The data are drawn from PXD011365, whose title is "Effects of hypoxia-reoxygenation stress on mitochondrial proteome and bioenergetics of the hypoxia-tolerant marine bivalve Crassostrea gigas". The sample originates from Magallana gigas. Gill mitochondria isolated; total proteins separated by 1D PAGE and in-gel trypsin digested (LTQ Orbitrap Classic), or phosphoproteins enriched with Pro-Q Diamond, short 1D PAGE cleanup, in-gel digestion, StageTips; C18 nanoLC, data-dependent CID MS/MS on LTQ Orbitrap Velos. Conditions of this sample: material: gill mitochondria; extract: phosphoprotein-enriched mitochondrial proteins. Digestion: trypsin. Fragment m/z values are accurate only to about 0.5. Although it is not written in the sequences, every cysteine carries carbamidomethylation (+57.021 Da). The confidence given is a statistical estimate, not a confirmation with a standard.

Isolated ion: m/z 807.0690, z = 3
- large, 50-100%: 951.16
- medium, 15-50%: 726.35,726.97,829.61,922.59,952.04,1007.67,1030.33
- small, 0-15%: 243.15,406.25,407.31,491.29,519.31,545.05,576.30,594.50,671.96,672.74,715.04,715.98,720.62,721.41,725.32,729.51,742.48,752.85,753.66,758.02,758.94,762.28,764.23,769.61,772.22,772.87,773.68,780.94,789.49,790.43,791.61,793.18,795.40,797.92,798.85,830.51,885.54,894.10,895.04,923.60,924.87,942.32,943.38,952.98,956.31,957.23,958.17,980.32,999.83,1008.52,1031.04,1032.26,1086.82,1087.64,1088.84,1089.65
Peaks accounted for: 715.04 (y_13²⁺) | 772.22 (y_14²⁺) | 829.61 (y_15²⁺) | 894.10 (y_16²⁺) | 922.59 (y_17²⁺) | 951.16 (y_18²⁺) | 1007.67 (y_19²⁺) | 726.35 (y_20³⁺) | 243.15 (b_2) | 406.25 (b_3) | 519.31 (b_4) | 576.30 (b_5) | 762.28 (b_7) | 1087.64 (b_20²⁺) | 1030.33 (b_10-H2O) | 1088.84 (y_20²⁺ or y_9) | 407.31 (b_3 13C)
Candidate sequences:
1) LEYLGGENN[+0.9840]GIAVISMERPEAR, 0.80
2) LEYLGGEN[+0.9840]NGIAVISMERPEAR, 0.10
Same sequence; the site is what is uncertain.